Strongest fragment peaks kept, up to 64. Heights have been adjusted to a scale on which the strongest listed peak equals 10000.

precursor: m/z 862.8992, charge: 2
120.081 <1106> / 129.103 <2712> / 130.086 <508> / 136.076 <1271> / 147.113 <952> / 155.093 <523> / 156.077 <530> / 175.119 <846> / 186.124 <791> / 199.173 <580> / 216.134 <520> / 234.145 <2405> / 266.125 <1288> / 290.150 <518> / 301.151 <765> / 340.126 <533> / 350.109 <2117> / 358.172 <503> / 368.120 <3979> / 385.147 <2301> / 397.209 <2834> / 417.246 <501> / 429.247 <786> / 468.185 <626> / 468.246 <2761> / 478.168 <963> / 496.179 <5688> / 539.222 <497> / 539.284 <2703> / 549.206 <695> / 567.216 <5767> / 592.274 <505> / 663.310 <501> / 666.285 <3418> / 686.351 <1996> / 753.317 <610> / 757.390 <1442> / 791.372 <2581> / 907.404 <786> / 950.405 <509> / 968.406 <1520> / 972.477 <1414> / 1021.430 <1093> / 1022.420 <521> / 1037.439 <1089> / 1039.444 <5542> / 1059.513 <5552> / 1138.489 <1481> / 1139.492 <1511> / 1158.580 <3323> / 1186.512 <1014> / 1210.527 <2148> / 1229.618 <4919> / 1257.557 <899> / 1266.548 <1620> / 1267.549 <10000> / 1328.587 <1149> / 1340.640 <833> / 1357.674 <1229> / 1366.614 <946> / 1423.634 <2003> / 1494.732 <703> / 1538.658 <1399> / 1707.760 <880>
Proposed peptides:
- DDHQAVSSQAFAAYSK, 99%
Modifications: none | Precursor error: +2.1 ppm | Intensity explained: 69% | Bonds covered: 13 of 15 | Protein match: V-type ATP synthase beta chain (atpB, A0A0B7GQB5) | Residues: 364-379 | Neutral mass: 1723.784 Da
Ion assignments: 147.113 [y1]; 234.145 [y2]; 397.209 [y3]; 468.246 [y4]; 539.284 [y5]; 686.351 [y6]; 757.390 [y7]; 972.477 [y9]; 1059.513 [y10]; 1158.580 [y11]; 1229.618 [y12]; 1357.674 [y13]; 1494.732 [y14]; 368.120 [b3]; 496.179 [b4]; 567.216 [b5]; 666.285 [b6]; 753.317 [b7]; 968.406 [b9]; 1039.444 [b10]; 1186.512 [b11]; 1257.557 [b12]; 1328.587 [b13]; 129.103 [y1-H2O]; 130.086 [y1-NH3]; 216.134 [y2-H2O]; 1340.640 [y13-NH3]; 350.109 [b3-H2O]; 478.168 [b4-H2O]; 549.206 [b5-H2O]; 950.405 [b9-H2O]; 1021.430 [b10-H2O]; 1022.420 [b10-NH3]; 340.126 [a3]; 468.185 [a4]; 539.222 [a5]; 266.125 [int. HQ]; 290.150 [int. AFA]; 120.081 [Imm-F]; 136.076 [Imm-Y]
Apparently also in the isolation window: GKDGVGATMDNMELER (2+), giving 175.119 [y1]; 186.124 [b2]; 301.151 [b3]; 358.172 [b4]; 417.246 [y3]; 791.372 [y6]; 1037.439 [y8]; 1138.489 [y9]; 1266.548 [y11]

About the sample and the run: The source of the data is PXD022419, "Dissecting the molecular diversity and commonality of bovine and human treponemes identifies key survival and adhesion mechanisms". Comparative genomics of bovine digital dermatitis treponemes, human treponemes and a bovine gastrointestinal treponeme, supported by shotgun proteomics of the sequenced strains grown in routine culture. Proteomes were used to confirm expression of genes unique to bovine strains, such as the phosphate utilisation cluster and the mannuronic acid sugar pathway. The sample: organism: Treponema phagedenis; material: cell pellet. Protein digestion was performed with trypsin. The measurements were made on Q Exactive.